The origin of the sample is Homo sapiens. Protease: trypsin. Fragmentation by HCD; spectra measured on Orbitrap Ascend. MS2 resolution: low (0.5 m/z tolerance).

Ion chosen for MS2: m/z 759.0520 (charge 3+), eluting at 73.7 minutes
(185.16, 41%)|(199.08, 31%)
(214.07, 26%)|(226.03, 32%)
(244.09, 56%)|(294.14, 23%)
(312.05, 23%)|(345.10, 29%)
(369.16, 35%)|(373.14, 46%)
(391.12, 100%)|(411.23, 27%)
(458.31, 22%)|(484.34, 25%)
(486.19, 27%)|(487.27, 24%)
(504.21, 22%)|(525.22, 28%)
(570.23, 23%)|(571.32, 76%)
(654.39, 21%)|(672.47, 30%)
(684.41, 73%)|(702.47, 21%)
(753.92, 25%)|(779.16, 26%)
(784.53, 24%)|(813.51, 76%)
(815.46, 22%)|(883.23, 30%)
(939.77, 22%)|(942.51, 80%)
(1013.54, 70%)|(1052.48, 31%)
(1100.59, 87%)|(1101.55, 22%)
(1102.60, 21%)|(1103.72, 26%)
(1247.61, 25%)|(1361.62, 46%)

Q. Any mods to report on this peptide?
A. Yes. To be listed: a heavy SILAC label on R20.

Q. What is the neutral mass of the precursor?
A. The expression (m/z − 1.00728) × 3 evaluates to 2274.134 Da.

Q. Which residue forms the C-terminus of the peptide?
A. Arginine [R].

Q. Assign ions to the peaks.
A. 185.16 (y_1+ +R[+10.0083]); 369.16 (y_3+ +AI); 484.34 (y_4+ +D); 571.32 (y_5+ +S); 684.41 (y_6+ +I); 813.51 (y_7+ +E); 942.51 (y_8+ +E); 1013.54 (y_9+ +A); 1100.59 (y_10+ +S); 1247.61 (y_11+ +F); 1361.62 (y_12+ +N); 244.09 (b_2+ +EN); 391.12 (b_3+ +F); 504.21 (b_4+ +I); 702.47 (b_6+ +PT); 815.46 (b_7+ +I); 672.47 (y_12-H2O++); 226.03 (b_2-H2O+); 373.14 (b_3-H2O+); 486.19 (b_4-H2O+); 1101.55 (y_10+ isotope)

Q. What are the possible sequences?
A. ENFIPTIVNFSAEEISDAIR[+10.0083]
Probability: 0.99

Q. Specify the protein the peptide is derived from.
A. Cytoplasmic dynein 1 heavy chain 1 (DYNC1H1, Q14204), residues 3345 to 3364.

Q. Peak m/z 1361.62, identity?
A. m/z 1361.62 corresponds to y_12+, i.e. the last 12 residues (NFSAEEISDAIR), charge 1+.

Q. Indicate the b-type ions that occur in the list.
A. b2, b3, b4, b6 and b7.

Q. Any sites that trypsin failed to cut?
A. The peptide contains none.